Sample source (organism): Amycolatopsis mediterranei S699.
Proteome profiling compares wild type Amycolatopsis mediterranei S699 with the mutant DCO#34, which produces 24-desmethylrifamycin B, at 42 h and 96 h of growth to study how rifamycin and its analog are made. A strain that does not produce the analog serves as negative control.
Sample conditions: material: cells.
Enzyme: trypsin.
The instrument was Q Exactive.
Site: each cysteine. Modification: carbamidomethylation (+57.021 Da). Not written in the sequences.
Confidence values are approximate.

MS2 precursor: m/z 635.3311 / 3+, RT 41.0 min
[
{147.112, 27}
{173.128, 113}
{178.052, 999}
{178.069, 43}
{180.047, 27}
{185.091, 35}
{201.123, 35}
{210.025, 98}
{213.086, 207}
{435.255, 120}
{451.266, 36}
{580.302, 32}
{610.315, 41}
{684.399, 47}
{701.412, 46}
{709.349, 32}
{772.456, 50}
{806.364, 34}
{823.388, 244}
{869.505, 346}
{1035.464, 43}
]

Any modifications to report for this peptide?
No, nothing to report.

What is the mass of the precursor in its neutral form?
Result 1902.971 Da; calc: (m/z − 1.00728) × 3.

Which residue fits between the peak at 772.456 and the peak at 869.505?
gap=97.049; residue=proline (P); residue mass=97.053

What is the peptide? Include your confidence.
SLLHEENPDPAEVNVLK
Probability: 99%
Competing matches: n/a

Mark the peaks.
y8+ at 869.505 | b7+ at 823.388 | int. PD at 213.086 | y8++ at 435.255 | a2+ at 173.128 | y7+ at 772.456 | y6-NH3+ at 684.399 | y6+ at 701.412 | b9+ at 1035.464 | int. PAEVNV at 610.315 | b4+ at 451.266 | int. PD-CO at 185.091 | b2+ at 201.123 | b7-NH3+ at 806.364 | b6+ at 709.349 | b5+ at 580.302 | y1+ at 147.112